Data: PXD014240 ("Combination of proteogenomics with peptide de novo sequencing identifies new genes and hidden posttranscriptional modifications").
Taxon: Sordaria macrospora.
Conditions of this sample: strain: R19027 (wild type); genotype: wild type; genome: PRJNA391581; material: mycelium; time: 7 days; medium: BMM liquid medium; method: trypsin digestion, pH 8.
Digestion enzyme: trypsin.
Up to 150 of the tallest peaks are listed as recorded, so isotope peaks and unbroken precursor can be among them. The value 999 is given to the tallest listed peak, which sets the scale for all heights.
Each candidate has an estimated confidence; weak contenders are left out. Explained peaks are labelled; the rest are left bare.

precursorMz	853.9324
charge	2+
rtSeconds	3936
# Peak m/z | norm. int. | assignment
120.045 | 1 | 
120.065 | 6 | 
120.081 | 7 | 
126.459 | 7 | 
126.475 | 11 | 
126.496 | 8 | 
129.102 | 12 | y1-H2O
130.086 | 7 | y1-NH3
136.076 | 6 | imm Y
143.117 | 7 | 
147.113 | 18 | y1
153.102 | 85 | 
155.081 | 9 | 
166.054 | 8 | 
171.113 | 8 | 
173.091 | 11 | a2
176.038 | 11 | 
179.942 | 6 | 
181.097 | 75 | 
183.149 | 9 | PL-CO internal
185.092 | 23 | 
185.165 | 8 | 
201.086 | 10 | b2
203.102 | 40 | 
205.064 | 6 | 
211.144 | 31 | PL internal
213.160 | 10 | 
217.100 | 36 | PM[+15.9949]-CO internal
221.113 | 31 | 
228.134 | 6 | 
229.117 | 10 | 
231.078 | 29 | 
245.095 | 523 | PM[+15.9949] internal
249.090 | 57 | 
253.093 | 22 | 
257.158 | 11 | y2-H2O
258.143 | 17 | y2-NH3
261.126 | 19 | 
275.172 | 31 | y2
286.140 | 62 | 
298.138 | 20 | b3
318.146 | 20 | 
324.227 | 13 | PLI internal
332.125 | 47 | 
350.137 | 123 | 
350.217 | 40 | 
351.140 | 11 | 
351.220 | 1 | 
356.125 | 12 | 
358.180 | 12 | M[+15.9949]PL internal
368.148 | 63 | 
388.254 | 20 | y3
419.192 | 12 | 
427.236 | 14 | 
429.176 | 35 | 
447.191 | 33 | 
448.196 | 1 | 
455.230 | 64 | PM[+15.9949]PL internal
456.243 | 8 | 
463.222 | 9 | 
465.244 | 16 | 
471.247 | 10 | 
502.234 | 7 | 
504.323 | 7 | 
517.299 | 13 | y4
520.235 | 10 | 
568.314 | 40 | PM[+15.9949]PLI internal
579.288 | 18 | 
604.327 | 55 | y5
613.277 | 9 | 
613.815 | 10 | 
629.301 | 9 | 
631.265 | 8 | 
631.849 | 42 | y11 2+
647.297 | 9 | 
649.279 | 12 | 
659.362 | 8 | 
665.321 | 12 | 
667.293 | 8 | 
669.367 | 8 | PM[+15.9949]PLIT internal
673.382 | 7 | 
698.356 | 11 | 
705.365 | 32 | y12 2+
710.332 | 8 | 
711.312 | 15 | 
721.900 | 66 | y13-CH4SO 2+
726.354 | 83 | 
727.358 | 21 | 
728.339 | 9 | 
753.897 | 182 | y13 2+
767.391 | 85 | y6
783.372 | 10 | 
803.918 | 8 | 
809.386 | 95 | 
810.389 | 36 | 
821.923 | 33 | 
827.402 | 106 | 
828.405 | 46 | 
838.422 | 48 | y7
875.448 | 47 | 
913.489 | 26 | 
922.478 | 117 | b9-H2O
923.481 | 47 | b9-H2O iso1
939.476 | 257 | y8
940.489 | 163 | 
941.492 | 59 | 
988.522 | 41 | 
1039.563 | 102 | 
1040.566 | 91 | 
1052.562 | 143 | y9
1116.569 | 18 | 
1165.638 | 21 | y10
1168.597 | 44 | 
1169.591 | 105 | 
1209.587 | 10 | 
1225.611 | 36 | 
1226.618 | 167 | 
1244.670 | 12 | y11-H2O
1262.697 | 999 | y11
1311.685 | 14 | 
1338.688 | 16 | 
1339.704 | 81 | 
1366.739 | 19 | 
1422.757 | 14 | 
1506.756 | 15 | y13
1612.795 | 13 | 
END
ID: AEPM[+15.9949]PLITAYSEIQK, 90%
Modified residues: oxidation on M4 | Share of listed intensity explained: 53% | Cleavages seen: 13 of 14 | Source protein: DJ-1/PfpI domain-containing protein (SMACR_00892, A0A8S8ZPG9) | Observed mass: 1705.850 Da | Residues whose order the peaks leave open: A1-E2